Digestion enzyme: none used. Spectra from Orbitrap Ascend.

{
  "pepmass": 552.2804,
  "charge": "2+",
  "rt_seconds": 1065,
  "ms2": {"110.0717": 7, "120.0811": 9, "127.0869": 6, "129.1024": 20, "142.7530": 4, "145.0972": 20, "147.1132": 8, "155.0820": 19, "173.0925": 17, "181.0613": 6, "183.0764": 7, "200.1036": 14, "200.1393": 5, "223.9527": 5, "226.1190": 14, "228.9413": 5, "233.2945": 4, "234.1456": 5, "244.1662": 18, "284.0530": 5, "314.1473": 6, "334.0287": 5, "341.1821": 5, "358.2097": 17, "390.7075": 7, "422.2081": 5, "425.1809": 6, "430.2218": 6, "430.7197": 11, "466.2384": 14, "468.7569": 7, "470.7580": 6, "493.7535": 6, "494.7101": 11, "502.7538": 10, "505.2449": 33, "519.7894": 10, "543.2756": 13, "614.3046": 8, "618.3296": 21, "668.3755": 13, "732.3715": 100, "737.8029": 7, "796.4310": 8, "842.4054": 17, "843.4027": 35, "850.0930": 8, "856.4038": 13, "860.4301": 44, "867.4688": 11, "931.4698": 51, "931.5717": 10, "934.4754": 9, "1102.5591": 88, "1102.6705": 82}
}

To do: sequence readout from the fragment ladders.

The precursor ion (m/z 552.2804, charge 2+) has a neutral mass of 1102.546 Da.

y ions, from the C-terminus, starting at water plus a proton (19.018):
y1 147.1132: +128.0954 = K
y2 244.1662: +97.0530 = P
y3 358.2097: +114.0435 = N
y4 505.2449: +147.0352 = M(+15.99)
y5 618.3296: +113.0847 = L/I
y6 732.3715: +114.0419 = N
y7 860.4301: +128.0586 = Q
y8 931.4698: +71.0397 = A
Final y -> MH+: 172.08 = maybe A + T; order not shown

Putting the steps together: <gap 172.08>AQNLM[Oxidation]NPK. This is not a full sequence. Leu and Ile weigh the same, so both are written L.

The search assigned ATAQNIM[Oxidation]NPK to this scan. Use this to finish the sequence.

AT accounts for the 172.08 gap (calc. 172.085).
Whole peptide: calculated 1102.544 Da, measured 1102.546.

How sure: 0.99
What each peak is: {"y6": 732.37, "y8": 931.47, "y7": 860.43, "y7-NH3": 843.40, "y4": 505.24, "y5": 618.33, "a2": 145.10, "y1-H2O": 129.10, "b2-H2O": 155.08, "y2": 244.17, "y3": 358.21, "b2": 173.09, "y8++": 466.24, "b3-H2O": 226.12, "int AQ": 200.10, "precursor-H2O++": 543.28, "y6-CH4SO": 668.38, "y8-CH4SO": 867.47, "y7++": 430.72, "y7-CH4SO": 796.43, "y1": 147.11, "int AQN": 314.15, "y3-NH3": 341.18, "y7-NH3++": 422.21}